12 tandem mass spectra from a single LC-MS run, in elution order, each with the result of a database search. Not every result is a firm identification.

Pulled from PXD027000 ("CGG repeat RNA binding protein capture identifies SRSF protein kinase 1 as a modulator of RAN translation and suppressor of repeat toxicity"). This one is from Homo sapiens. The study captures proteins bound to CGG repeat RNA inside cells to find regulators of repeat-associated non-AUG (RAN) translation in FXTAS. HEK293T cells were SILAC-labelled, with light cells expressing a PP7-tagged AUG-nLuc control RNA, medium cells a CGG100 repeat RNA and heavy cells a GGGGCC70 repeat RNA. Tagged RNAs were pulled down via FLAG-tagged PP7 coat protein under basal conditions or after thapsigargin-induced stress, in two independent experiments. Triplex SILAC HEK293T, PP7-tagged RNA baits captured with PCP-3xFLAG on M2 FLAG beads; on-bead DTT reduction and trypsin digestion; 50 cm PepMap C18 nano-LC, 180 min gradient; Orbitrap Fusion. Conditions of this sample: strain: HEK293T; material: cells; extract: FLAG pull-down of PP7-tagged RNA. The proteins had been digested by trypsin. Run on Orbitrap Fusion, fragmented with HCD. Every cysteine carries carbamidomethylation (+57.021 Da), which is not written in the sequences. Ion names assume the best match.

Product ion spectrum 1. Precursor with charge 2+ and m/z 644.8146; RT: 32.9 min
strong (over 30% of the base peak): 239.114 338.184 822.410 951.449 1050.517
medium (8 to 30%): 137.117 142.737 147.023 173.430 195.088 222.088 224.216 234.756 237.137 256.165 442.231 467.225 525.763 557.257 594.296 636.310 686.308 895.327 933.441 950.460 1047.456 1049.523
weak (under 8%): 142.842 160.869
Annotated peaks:
y2	256.165
y4	442.231
y5	557.257
y6	686.308
y7	822.410
y8	951.449
y9	1050.517
y9²⁺	525.763
y10²⁺	594.296
b2	239.114
b3	338.184
b4	467.225
y8-H2O	933.441
prec-NH3²⁺	636.310
internal HV	237.137
Candidate: THVEK[+8.0142]EDGEAR[+10.0083]
How sure: confident
Mods: a heavy SILAC label on K5 and a heavy SILAC label on R11
Molecular formula: C39[13C]12H83N11[15N]6O21

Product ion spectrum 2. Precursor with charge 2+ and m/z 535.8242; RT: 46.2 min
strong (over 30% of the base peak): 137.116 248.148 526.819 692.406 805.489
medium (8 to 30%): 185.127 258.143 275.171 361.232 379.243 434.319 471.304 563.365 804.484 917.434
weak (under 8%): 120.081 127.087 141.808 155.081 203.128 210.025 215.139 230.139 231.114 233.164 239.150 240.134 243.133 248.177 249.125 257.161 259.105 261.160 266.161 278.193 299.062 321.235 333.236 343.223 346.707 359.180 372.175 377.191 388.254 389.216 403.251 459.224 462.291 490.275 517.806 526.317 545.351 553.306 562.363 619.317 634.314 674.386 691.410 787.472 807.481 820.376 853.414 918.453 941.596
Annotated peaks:
y1	185.127
y2	321.235
y3	434.319
y4	563.365
y5	692.406
y5²⁺	346.707
y6	805.489
y6²⁺	403.251
y7	941.596
y7²⁺	471.304
b2	266.161
b3	379.243
y4-H2O	545.351
y5-H2O	674.386
y6-H2O	787.472
y7-H2O²⁺	462.291
b2-H2O	248.148
b3-H2O	361.232
b4-H2O	490.275
b5-H2O	619.317
prec-H2O²⁺	526.819
internal LE-CO	215.139
internal LE	243.133
internal LEE	372.175
Candidate: EK[+8.0142]LEELK[+8.0142]R[+10.0083]
How sure: confident
Mods: a heavy SILAC label on K2, a heavy SILAC label on K7 and a heavy SILAC label on R8
Molecular formula: C27[13C]18H81N5[15N]8O15

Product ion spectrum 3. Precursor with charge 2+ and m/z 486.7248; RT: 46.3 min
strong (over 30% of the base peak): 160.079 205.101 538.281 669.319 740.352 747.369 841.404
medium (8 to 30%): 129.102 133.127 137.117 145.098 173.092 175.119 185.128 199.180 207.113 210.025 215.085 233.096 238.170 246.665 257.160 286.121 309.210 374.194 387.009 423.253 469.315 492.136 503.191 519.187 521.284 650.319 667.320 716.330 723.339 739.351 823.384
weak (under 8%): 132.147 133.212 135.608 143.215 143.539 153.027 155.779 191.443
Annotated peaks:
y2	238.170
y3	309.210
y4	423.253
y5	538.281
y6	669.319
y7	740.352
y8	841.404
b2	233.096
y1-H2O	133.127
y7-NH3	723.339
y8-H2O	823.384
b2-H2O	215.085
b3-H2O	286.121
a2	205.101
internal TA-CO	145.098
internal TA	173.092
Candidate: MTAMDNASK[+4.0251]
How sure: confident
Mods: a SILAC label on K9
Molecular formula: C37H61[2H]4N11O15S2

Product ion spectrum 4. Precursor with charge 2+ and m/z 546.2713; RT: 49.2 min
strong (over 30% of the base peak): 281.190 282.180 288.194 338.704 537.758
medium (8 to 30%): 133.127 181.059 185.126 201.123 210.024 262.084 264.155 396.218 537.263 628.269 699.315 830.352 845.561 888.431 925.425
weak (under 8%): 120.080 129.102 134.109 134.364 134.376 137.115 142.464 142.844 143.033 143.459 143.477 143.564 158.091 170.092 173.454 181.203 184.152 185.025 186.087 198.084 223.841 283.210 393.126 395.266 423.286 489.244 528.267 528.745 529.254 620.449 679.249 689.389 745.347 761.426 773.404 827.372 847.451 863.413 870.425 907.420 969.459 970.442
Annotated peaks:
y1	185.126
y2	282.180
y3	395.266
y4²⁺	281.190
y5²⁺	338.704
y6²⁺	396.218
y8²⁺	489.244
b2	186.087
b8	907.420
y6-H2O	773.404
y7-H2O	888.431
a2	158.091
prec-H2O²⁺	537.263
prec-NH3²⁺	537.758
Candidate: NADDDR[+10.0083]IPR[+10.0083]
How sure: confident
Mods: a heavy SILAC label on R6 and a heavy SILAC label on R9
Molecular formula: C30[13C]12H70N8[15N]8O17

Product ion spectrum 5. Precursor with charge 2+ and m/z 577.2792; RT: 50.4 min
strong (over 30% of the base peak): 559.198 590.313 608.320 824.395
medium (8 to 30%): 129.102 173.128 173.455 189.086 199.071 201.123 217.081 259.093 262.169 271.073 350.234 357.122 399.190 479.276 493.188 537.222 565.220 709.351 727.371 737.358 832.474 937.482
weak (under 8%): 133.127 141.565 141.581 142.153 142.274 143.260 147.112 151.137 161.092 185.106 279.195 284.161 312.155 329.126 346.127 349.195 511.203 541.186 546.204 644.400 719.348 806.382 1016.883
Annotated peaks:
y1	151.137
y2	279.195
y3	350.234
y4	479.276
y5	608.320
y6	737.358
y7	824.395
y8	937.482
b2	217.081
y1-H2O	133.127
y2-NH3	262.169
y5-H2O	590.313
y6-H2O	719.348
y7-H2O	806.382
b2-H2O	199.071
b3-H2O	312.155
b4-H2O	399.190
a2	189.086
internal SL-CO	173.128
internal SL	201.123
internal EE	259.093
internal SEE	346.127
Candidate: ESLSEEEAQK[+4.0251]
How sure: confident
Mods: a SILAC label on K10
Molecular formula: C46H72[2H]4N12O22

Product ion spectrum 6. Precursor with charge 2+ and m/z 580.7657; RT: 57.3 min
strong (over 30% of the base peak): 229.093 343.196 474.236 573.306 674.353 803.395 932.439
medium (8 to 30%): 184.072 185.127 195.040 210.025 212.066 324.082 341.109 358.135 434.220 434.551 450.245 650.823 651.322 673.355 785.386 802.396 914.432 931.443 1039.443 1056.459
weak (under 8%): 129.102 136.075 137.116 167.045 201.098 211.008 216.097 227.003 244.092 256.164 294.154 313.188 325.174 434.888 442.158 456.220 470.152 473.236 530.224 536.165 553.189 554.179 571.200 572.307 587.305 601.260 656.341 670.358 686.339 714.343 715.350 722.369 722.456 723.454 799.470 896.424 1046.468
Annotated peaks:
y1	185.127
y2	256.164
y3	343.196
y4	474.236
y5	573.306
y6	674.353
y7	803.395
y8	932.439
b2	229.093
b3	358.135
y6-H2O	656.341
y7-H2O	785.386
y8-H2O	914.432
b2-NH3	212.066
b3-NH3	341.109
b4-NH3	470.152
b5-NH3	571.200
a2	201.098
internal NE-CO	216.097
internal NE	244.092
Candidate: NNEETVMSAR[+10.0083]
How sure: confident
Mods: a heavy SILAC label on R10
Molecular formula: C38[13C]6H75N11[15N]4O19S

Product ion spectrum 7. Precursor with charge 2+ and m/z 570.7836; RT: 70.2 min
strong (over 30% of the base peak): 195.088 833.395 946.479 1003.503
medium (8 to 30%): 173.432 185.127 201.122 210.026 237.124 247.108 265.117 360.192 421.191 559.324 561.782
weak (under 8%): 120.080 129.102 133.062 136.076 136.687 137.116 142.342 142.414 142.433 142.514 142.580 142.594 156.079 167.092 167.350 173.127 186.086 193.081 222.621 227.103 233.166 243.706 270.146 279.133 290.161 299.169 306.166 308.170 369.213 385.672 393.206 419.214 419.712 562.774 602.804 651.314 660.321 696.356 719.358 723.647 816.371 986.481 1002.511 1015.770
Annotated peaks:
y1	185.127
y2	299.169
y4	559.324
y5	719.358
y6	833.395
y7	946.479
y8	1003.503
b2	195.088
b3	308.170
y6-NH3	816.371
y8-NH3	986.481
b3-H2O	290.161
a2	167.092
prec-H2O²⁺	561.782
internal CFI	421.191
F immonium	120.080
Candidate: HGINCFINR[+10.0083]
How sure: confident
Mods: a heavy SILAC label on R9
Molecular formula: C42[13C]6H75N13[15N]4O13S

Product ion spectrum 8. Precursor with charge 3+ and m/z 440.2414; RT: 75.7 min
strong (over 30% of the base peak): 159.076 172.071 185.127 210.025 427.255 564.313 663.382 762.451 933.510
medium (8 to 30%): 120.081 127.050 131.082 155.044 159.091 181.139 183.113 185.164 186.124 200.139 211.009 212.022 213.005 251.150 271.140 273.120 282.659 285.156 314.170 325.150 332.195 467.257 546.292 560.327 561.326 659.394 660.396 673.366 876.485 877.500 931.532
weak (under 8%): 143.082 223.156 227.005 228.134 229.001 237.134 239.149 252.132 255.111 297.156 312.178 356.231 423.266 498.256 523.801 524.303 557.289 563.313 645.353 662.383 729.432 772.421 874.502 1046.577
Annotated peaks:
y1	185.127
y2	314.170
y3	427.255
y4	564.313
y4²⁺	282.659
y5	663.382
y5²⁺	332.195
y6	762.451
y7	876.485
y8	933.510
y8²⁺	467.257
y9²⁺	523.801
b2	159.076
b3	273.120
b3-H2O	255.111
a2	131.082
internal GN	172.071
internal NL-CO	200.139
internal HI-CO	223.156
internal NL	228.134
internal VH	237.134
internal HI	251.150
internal GNV	271.140
internal GNL	285.156
y9²⁺ M+1	524.303
Candidate: TGNLGNVVHIER[+10.0083]
How sure: confident
Mods: a heavy SILAC label on R12
Molecular formula: C49[13C]6H93N15[15N]4O18

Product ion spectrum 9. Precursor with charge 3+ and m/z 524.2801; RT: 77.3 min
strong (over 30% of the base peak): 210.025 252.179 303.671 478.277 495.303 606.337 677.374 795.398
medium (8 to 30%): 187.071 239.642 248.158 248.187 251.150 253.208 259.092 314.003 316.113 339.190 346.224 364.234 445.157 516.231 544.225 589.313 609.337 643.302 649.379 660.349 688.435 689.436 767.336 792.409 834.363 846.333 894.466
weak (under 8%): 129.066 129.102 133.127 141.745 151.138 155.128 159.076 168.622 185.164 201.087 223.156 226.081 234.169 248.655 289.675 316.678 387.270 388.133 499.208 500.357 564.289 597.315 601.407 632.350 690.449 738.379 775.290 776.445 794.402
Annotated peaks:
y1	155.128
y2	252.179
y5	609.337
y6	738.379
y7	795.398
y8	894.466
b2	251.150
b3	364.234
b4	478.277
b4²⁺	239.642
b5	606.337
b5²⁺	303.671
b6	677.374
b6²⁺	339.190
b7	776.445
y2-H2O	234.169
b3-H2O	346.224
b5-NH3	589.313
b6-NH3	660.349
a2	223.156
a6	649.379
internal GE-CO	159.076
internal GE	187.071
internal EE	259.092
internal GEE	316.113
internal EEE	388.133
internal GEEE	445.157
Candidate: HLLNQAVGEEEVPK[+8.0142]
How sure: confident
Mods: a heavy SILAC label on K14
Molecular formula: C62[13C]6H111N17[15N]2O23

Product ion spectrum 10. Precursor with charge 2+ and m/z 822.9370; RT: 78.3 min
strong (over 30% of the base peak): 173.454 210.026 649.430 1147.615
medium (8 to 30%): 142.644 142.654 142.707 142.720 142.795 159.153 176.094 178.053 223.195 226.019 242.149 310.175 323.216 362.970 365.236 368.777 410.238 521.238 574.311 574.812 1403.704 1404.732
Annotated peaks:
y4	410.238
y13	1147.615
y13²⁺	574.311
b2	242.149
b16	1403.704
y13²⁺ M+1	574.812
Candidate: LQGQAPGALEAGAAPAGR[+10.0083]
How sure: possible

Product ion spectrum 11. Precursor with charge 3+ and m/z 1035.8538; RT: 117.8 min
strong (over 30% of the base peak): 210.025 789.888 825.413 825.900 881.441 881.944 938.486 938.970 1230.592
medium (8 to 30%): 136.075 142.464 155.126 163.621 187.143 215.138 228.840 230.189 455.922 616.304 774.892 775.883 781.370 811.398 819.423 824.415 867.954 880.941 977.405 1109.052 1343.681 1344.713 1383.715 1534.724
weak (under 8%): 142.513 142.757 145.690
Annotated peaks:
y1	155.126
y7	819.423
y12	1230.592
y13	1343.681
b2	215.138
b14²⁺	789.888
b15²⁺	825.413
b16²⁺	881.944
b17²⁺	938.486
y16-NH3²⁺	824.415
b14-NH3²⁺	781.370
a2	187.143
Y immonium	136.075
Candidate: TLTSQDDK[+8.0142]PLNYGHALLPGEGAAMAEYVK[+8.0142]
How sure: probable
Mods: a heavy SILAC label on K8 and a heavy SILAC label on K29
Molecular formula: C124[13C]12H213N31[15N]4O45S

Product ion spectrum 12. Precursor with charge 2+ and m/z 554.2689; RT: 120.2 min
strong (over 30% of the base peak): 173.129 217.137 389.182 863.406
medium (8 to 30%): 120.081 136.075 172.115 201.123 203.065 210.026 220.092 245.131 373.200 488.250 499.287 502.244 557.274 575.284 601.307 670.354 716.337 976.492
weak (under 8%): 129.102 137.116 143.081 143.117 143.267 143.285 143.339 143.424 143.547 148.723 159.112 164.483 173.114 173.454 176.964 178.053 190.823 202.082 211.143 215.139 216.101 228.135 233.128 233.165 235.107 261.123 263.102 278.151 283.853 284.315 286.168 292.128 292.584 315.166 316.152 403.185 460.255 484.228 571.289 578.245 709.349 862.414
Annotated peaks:
y2	286.168
y3	373.200
y4	502.244
y5	601.307
y6	716.337
y7	863.406
y8	976.492
b2	245.131
y1-H2O	137.116
y4-H2O	484.228
a2	217.137
internal FD-CO	235.107
internal FD	263.102
internal VES	316.152
F immonium	120.081
Candidate: MIFDVESMK[+8.0142]
How sure: confident
Mods: a heavy SILAC label on K9
Molecular formula: C42[13C]6H78N8[15N]2O15S2